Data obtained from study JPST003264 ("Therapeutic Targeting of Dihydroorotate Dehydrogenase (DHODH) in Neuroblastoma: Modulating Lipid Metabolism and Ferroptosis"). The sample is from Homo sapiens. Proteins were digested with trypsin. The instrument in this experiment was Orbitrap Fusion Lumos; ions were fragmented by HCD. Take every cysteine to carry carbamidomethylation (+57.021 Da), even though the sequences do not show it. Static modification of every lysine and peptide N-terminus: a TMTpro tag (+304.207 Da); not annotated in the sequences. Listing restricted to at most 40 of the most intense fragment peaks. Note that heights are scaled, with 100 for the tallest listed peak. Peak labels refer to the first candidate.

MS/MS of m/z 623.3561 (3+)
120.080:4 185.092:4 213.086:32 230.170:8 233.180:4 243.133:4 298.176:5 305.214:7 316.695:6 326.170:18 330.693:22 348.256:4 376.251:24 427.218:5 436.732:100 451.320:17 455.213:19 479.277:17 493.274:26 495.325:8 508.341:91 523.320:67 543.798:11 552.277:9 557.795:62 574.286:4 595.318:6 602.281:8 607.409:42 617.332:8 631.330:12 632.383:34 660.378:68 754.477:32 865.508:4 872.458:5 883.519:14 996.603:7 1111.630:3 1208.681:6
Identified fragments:
451.320 y(1)
508.341 y(2)
607.409 y(3)
754.477 y(4)
883.519 y(5)
996.603 y(6)
1111.630 y(7)
1208.681 y(8)
376.251 b(1)
523.320 b(2)
660.378 b(3)
330.693 b(3)^2
872.458 b(5)
436.732 b(5)^2
493.274 b(6)^2
557.795 b(7)^2
631.330 b(8)^2
865.508 y(5)-H2O
348.256 a(1)
495.325 a(2)
632.383 a(3)
185.092 internal PD-CO
213.086 internal PD
243.133 internal LE
326.170 internal PDL
455.213 internal PDLE
602.281 internal PDLEF
120.080 Imm-F
305.214 tag ion
Ranked matches:
  AFHPDLEFVGK (very high, 99%)
PTMs: only the fixed ones; Calculated mass: 1867.0489 Da; Explained intensity: 90%; Bonds covered: 10 of 10; From protein: Acyl-CoA 6-desaturase (FADS2, O95864); Protein positions: 74-84; Protein's organism: Homo sapiens; Neutral mass: 1867.046 Da